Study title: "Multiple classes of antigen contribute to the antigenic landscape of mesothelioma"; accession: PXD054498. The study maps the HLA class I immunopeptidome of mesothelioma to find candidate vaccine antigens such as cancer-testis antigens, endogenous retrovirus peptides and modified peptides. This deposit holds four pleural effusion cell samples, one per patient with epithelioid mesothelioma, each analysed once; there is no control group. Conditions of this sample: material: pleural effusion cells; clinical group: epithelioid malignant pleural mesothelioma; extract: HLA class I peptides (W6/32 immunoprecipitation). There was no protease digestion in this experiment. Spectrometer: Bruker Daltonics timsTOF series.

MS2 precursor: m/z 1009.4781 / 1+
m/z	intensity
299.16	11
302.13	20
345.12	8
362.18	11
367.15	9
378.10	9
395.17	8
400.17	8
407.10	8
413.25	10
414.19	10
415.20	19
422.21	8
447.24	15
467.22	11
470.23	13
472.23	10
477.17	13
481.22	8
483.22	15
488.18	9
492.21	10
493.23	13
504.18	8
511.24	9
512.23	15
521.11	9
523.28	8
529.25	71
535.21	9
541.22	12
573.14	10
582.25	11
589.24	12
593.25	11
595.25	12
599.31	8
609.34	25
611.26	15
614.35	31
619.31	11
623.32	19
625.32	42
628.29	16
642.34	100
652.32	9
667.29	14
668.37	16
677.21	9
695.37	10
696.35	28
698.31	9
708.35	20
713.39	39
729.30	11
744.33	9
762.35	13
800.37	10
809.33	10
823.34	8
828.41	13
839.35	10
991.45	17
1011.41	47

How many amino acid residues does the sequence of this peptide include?
9 residues long.

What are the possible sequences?
TEALNIADY
Reliability: very strong

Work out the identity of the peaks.
481.22 (y4) | 595.25 (y5) | 708.35 (y6) | 302.13 (b3) | 415.20 (b4) | 529.25 (b5) | 642.34 (b6) | 713.39 (b7) | 828.41 (b8) | 762.35 (y7-NH3) | 511.24 (b5-H2O) | 512.23 (b5-NH3) | 625.32 (b6-NH3) | 695.37 (b7-H2O) | 696.35 (b7-NH3) | 614.35 (a6) | 991.45 (precursor-H2O) | 299.16 (internal ALN) | 414.19 (internal NIAD)